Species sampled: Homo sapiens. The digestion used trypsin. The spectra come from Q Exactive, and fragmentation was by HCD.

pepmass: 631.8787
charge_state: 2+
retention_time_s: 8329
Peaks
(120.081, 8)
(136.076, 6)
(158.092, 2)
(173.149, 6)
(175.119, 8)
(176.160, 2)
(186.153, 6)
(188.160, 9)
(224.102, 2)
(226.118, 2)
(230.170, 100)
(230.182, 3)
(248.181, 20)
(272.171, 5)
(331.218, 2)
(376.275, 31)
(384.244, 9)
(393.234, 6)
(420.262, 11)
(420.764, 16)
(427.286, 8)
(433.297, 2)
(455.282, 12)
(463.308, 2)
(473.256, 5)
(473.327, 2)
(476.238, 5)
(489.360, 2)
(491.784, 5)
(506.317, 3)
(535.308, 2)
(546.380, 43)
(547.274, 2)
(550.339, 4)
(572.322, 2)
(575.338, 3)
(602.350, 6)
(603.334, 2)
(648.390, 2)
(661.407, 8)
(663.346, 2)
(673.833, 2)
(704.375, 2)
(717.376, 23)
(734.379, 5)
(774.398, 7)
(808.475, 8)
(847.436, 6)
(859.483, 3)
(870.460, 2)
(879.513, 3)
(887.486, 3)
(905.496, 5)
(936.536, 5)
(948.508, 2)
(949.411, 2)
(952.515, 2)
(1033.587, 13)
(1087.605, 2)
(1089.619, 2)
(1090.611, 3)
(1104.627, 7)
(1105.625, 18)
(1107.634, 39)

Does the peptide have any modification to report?
Yes. What should be reported: a TMT 6/10/11-plex tag on the N-terminus, carbamidomethylation on C2 and a TMT 6/10/11-plex tag on K7.

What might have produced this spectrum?
1) [TMT6plex]-VC[Carbamidomethyl]LDGLK[TMT6plex] (strong, 90%)

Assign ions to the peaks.
- whole tag, 230.170
- y1, 376.275
- y2, 489.360
- y3, 546.380
- b3, 602.350
- y4, 661.407
- b4, 717.376
- b5, 774.398
- b6, 887.486

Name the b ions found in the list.
b3, b4, b5 and b6.